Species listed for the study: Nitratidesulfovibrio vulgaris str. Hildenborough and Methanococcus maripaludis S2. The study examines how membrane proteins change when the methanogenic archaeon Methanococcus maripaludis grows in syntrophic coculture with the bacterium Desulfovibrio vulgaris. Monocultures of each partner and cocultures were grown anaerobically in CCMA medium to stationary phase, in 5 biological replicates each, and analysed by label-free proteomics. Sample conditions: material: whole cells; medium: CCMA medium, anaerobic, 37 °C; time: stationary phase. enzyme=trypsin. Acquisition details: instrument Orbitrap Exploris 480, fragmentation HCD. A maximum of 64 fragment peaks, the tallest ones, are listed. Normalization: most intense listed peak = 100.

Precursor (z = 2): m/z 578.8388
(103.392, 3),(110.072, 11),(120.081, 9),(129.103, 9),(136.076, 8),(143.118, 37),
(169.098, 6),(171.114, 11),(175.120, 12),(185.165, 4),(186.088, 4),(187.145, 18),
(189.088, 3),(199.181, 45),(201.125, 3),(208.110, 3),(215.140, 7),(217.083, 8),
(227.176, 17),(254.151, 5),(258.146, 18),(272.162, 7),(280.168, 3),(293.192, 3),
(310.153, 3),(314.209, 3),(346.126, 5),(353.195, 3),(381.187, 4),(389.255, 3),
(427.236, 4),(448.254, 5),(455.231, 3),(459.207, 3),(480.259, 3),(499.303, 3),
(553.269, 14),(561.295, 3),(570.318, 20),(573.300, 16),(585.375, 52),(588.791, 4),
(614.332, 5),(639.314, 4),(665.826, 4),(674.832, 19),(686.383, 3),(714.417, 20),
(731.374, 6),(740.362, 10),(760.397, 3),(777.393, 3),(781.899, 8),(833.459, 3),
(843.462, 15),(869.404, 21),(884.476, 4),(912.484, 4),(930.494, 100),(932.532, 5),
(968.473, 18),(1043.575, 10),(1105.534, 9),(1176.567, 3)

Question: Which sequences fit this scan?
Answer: LLSEEPVTLR, 99%

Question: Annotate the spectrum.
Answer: y1 +R at 175.120; y3 +TL at 389.255; y5 +PV at 585.375; y5++ at 293.192; y6 +E at 714.417; y7 +E at 843.462; y8 +S at 930.494; y9 +L at 1043.575; b2 +LL at 227.176; b3 +S at 314.209; y8-H2O at 912.484; a2 at 199.181; prec-NH3++ at 570.318; internal TL-CO at 187.145; internal SE-CO at 189.088; internal LS at 201.125; internal TL at 215.140; internal SE at 217.083; internal SEE at 346.126; internal LSEE at 459.207
Looks chimeric with: GITIATAHVEYETATR (3+, m/z 578.30): b2 at 171.114; b3 at 272.162; y4 at 448.254; y6 at 740.362; y7 at 869.404; y8 at 968.473; y9 at 1105.534; y10 at 1176.567